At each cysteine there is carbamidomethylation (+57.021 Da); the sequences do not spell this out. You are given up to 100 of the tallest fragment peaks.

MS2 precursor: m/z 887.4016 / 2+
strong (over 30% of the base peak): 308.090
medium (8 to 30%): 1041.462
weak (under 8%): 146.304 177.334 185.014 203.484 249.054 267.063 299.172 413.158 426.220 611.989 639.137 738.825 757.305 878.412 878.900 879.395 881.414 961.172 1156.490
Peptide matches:
#1 LGQAFTDCPKDDHNR - 0.90
PTMs: only the fixed ones
Elemental formula: C73H112N24O26S
Calculated monoisotopic mass: 1772.7900 Da
Source protein: Secreted protein, putative (8051706, B7P1X2)
Precursor neutral mass: 1772.789 Da
Order not shown by the fragments: L1-Q3, A4-T6, P9-D12, H13-R15
Interpreted peaks:
  299.172 b3
  426.220 y3
  878.412 precursor-H2O(2+)
  878.900 precursor-NH3(2+)
  879.395 precursor-NH3(2+)+i
  881.414 y7
  1041.462 y8
  1156.490 y9

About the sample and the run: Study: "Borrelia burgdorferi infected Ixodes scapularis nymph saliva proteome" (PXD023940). Sample conditions: organism: Ixodes scapularis; material: saliva. Digestion protease: trypsin. The mass spectrometer used for acquisition was Q Exactive.